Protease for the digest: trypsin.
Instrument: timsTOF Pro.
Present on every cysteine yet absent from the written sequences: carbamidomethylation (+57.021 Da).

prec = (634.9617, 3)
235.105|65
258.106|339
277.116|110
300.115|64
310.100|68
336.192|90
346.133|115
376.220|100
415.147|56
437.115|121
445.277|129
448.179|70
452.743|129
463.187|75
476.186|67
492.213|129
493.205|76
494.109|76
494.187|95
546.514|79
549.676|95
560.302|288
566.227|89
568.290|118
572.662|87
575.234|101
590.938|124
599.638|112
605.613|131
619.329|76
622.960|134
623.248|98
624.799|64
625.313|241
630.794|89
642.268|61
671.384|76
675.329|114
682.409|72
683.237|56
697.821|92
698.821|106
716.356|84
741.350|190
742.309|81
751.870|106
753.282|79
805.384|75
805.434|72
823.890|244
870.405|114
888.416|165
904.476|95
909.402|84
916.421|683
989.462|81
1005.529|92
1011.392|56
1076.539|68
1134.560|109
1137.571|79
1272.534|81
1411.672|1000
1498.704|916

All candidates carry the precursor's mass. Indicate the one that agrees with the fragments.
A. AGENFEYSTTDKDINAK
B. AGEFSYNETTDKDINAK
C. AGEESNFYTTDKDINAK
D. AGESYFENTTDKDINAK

Candidate B. The b and y ion matches total 7 for A, 12 for B, 7 for C and 8 for D.

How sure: very high, 99%
Fragment ions:
- y4, 445.277
- y5, 560.302
- y8, 904.476
- y8^2, 452.743
- y9, 1005.529
- y10, 1134.560
- y11^2, 624.799
- y12, 1411.672
- y13, 1498.704
- y16^2, 916.421
- b3, 258.106
- b5, 492.213
- y6-NH3, 671.384
- y6-NH3^2, 336.192
- y12-NH3^2, 697.821
- y13-NH3^2, 741.350
- internal-EF, 277.116
- internal-SYNE, 494.187